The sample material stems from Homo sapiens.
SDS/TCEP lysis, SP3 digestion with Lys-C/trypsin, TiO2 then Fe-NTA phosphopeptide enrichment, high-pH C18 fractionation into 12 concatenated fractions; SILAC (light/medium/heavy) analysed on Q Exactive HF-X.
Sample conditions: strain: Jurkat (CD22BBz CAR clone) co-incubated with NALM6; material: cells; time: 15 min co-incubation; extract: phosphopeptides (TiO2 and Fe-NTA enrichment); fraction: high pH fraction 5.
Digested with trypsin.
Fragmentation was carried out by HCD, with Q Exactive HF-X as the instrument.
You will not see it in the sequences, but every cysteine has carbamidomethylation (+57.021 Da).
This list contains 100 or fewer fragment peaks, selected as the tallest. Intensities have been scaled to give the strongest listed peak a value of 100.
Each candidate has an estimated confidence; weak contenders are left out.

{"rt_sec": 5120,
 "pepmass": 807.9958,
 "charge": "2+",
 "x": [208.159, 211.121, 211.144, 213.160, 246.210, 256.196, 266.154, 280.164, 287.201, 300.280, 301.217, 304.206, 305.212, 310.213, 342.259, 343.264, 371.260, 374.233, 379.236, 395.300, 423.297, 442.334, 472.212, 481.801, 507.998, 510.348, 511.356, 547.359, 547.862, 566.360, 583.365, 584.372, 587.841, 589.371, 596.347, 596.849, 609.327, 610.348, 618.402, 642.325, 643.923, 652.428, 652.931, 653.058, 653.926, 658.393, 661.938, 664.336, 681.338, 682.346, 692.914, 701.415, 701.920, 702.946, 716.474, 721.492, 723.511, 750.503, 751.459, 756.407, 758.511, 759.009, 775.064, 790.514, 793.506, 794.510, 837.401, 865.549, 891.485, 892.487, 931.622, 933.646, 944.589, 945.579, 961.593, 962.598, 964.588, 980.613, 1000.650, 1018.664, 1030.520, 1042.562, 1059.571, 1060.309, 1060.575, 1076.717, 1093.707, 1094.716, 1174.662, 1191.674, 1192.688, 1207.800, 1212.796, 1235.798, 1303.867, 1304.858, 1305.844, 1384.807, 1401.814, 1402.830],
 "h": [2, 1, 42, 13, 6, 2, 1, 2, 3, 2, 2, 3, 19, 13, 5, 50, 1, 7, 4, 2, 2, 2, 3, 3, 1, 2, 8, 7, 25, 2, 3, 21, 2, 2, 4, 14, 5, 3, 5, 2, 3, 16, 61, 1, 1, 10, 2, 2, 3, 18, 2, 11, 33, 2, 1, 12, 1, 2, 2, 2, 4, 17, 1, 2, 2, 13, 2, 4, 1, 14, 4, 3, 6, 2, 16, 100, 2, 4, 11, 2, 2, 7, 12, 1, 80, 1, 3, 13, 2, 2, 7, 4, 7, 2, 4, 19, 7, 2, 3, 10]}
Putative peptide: LVPIK[Label:2H(4)]PAPLPLS[Phospho]PGK[Label:2H(4)] [high]
Formula: C74H120[2H]8N17O20P
Calculated mass: 1613.9761 Da
Precursor error: +0.6 ppm
Matched intensity: 75%
Backbone bonds with an ion: 10 of 14
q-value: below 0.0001
From protein: Transcription factor Sp2 (SP2, Q02086)
Protein's organism: Homo sapiens
Order not shown by the fragments: P6-A7, P8-L9, P10-L11, G14-K15
Assignments: y2 at 208.16; internal-PI at 211.14; b2 at 213.16; internal-IK[Label:2H(4)] at 246.21; y3-H2O at 287.20; internal-K[Label:2H(4)]PA at 301.22; y3 at 305.21; b3 at 310.21; internal-PIK[Label:2H(4)] at 343.26; y4-H3PO4 at 374.23; internal-PAPL at 379.24; a4 at 395.30; b4 at 423.30; internal-VPIK[Label:2H(4)] at 442.33; y4 at 472.21; y10-H3PO4^2 at 481.80; internal-PIK[Label:2H(4)]PA at 511.36; y11-H3PO4^2 at 547.86; y6-H3PO4 at 584.37; y11-H2O^2 at 587.84; internal-PAPLPL at 589.37; y11^2 at 596.85; y13-H3PO4^2 at 652.93; y6-H2O at 664.34; y6 at 682.35; y13-H2O^2 at 692.91; y13^2 at 701.92; b7 at 723.51; y14^2 at 751.46; precursor-H3PO4^2 at 759.01; y8-H3PO4 at 794.51; y9-H3PO4 at 865.55; y8 at 892.49; b9 at 933.65; y10-H3PO4 at 962.60; y10-H2O at 1042.56; y10 at 1060.58; y11-H3PO4 at 1094.72; y11 at 1192.69; y12-H3PO4 at 1207.80; b12-H3PO4 at 1212.80; y13-H3PO4 at 1304.86; y13-H2O at 1384.81; y13 at 1402.83